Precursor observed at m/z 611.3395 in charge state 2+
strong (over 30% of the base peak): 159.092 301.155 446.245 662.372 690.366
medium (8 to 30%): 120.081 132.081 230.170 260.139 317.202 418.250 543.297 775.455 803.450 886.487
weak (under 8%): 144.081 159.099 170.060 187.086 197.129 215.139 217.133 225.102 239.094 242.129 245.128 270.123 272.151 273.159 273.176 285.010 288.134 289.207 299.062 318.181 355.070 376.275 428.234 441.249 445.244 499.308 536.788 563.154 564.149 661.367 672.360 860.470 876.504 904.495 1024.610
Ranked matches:
  (tmt)-SEPFLTWL [high, 99%]
Calculated monoisotopic mass: 1220.6644 Da
Backbone bonds with an ion: 6 of 7
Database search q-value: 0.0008
Source protein: WW domain-containing transcription regulator protein 1 (WWTR1, Q9GZV5)
Location: 393-400
Order not shown by the fragments: W7-L8
Fragment annotation:
318.181 → y2
317.202 → b1
446.245 → b2
543.297 → b3
690.366 → b4
803.450 → b5
904.495 → b6
661.367 → y5-H2O
428.234 → b2-H2O
672.360 → b4-H2O
886.487 → b6-H2O
289.207 → a1
418.250 → a2
662.372 → a4
775.455 → a5
876.504 → a6
197.129 → internal-LT-H2O
215.139 → internal-LT
217.133 → internal-PF-CO
245.128 → internal-PF
260.139 → internal-TW-CO
270.123 → internal-TW-H2O
288.134 → internal-TW
120.081 → F immonium
159.092 → W immonium
230.170 → tag ion

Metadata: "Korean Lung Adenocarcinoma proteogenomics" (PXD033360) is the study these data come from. The sample was prepared from Homo sapiens. Sample details: material: lung tissue; clinical group: never-smoker lung adenocarcinoma without EGFR or ALK alteration; extract: tryptic peptides, high-pH reversed-phase fraction, global proteome; fraction: 6. The digesting enzyme was trypsin. Measured on Q Exactive (HCD).